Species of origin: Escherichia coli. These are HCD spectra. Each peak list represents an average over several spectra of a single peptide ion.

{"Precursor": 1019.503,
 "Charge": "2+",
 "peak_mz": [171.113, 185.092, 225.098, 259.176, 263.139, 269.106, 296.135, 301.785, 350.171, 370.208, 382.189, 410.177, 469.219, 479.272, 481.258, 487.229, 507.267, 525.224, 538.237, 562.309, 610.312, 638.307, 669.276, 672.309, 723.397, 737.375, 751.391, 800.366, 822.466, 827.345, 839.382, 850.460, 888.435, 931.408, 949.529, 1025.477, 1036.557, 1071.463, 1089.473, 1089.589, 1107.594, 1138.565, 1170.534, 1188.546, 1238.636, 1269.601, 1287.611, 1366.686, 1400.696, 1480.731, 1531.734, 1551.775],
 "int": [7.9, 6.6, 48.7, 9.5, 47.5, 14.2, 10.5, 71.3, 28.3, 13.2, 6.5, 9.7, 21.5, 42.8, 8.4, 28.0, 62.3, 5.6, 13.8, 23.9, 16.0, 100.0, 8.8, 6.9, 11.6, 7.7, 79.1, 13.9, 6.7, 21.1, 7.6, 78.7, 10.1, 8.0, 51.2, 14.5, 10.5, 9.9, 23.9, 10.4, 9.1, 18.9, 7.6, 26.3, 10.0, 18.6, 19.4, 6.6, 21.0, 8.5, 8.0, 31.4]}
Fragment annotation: 263.14 (y2); 350.17 (y3); 487.23 (y4); 672.31 (y6); 800.37 (y8); 931.41 (y9); 1089.47 (y11); 1188.55 (y12); 1287.61 (y13); 1400.70 (y14); 1531.73 (y15); 171.11 (b2); 370.21 (b4); 507.27 (b5); 638.31 (b6); 751.39 (b7); 850.46 (b8); 949.53 (b9); 1036.56 (b10); 1107.59 (b11); 1238.64 (b12); 1366.69 (b14); 1480.73 (b15); 1551.78 (b16); 888.44 (b18^2); 469.22 (y4-18); 1071.46 (y11-18); 1170.53 (y12-18); 1269.60 (y13-18); 1089.59 (b11-18); 479.27 (a5); 610.31 (a6); 723.40 (a7); 822.47 (a8); 185.09 (internal-SP); 225.10 (internal-HS); 269.11 (internal-HM); 296.14 (internal-AHS); 382.19 (internal-HML); 410.18 (internal-NAHS); 481.26 (internal-HMLV)
Plausible peptides:
1. LGAQHMLVVSAMGANAHSPF | 99%
Calculated monoisotopic mass: 2036.9924 Da; Matched intensity: 83%; Backbone bonds with an ion: 15 of 19; Protein: Putative NAD(P)-binding protein YraR (yraR, P45469); Protein positions: 101-120; Order not shown by the fragments: L1-G2, A3-Q4, G13-A14, P19-F20